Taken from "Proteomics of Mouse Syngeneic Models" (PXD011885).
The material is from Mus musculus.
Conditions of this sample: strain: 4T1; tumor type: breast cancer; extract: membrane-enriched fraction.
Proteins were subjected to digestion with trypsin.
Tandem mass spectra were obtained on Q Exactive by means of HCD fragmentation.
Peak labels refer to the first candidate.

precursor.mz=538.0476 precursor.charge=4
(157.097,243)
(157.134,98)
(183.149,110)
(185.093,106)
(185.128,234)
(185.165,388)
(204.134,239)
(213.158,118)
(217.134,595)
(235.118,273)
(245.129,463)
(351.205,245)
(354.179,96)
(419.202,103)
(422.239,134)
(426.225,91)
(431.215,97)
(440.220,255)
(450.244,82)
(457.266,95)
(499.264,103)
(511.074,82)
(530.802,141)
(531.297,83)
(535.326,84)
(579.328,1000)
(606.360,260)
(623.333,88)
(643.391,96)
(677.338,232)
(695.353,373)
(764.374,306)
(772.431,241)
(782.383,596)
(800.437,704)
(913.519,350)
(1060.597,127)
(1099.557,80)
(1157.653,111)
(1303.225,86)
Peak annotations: 204.134 = y_2 +GK, 351.205 = y_3 +F, 422.239 = y_4 +A, 535.326 = y_5 +I, 606.360 = y_6 +A, 800.437 = y_8 +GH, 913.519 = y_9 +L, 457.266 = y_9²⁺, 1060.597 = y_10 +F, 530.802 = y_10²⁺, 1157.653 = y_11 +P, 579.328 = y_11²⁺, 185.093 = b_2 +SP, 419.202 = b_4 +PH, 695.353 = b_6 +IY, 782.383 = b_7 +S, 440.220 = b_8²⁺ +P, 677.338 = b_6-H2O, 764.374 = b_7-H2O, 431.215 = b_8-H2O²⁺, 157.097 = a_2, 157.134 = internal-AI-CO, 185.128 = internal-AI, 217.134 = internal-PF-CO, 235.118 = internal-PH, 245.129 = internal-PF, 623.333 = internal-PFLGHA
Possible sequences:
* SPPHIYSPIPFLGHAIAFGK: near certain
Calculated mass: 2148.1520 Da
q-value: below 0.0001
Protein match: Lanosterol 14-alpha demethylase (Cyp51a1, Q8K0C4)
Residues: 60-79
Precursor neutral mass: 2148.161 Da